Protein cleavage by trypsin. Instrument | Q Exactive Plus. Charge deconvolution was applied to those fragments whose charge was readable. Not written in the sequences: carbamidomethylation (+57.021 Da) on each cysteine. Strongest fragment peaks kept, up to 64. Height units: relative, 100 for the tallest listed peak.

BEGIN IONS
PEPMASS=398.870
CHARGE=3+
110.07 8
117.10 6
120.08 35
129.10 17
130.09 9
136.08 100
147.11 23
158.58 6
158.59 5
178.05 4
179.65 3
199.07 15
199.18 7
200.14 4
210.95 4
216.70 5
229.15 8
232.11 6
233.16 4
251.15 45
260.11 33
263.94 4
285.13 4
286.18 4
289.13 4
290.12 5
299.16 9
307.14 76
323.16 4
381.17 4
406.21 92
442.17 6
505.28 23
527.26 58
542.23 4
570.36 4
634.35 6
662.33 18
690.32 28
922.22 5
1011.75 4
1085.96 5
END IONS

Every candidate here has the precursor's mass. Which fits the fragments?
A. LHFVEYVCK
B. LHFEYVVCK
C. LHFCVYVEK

B - LHFEYVVCK.

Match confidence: 0.99
Annotation: [(147.11, "y1+"), (307.14, "y2+"), (406.21, "y3+"), (505.28, "y4+"), (251.15, "b2+"), (527.26, "b4+"), (690.32, "b5+"), (129.10, "y1-H2O+"), (130.09, "y1-NH3+"), (289.13, "y2-H2O+"), (290.12, "y2-NH3+"), (662.33, "a5+"), (232.11, "VC-CO internal"), (260.11, "VC internal"), (285.13, "HF internal"), (110.07, "imm(H)"), (120.08, "imm(F)"), (136.08, "imm(Y)")]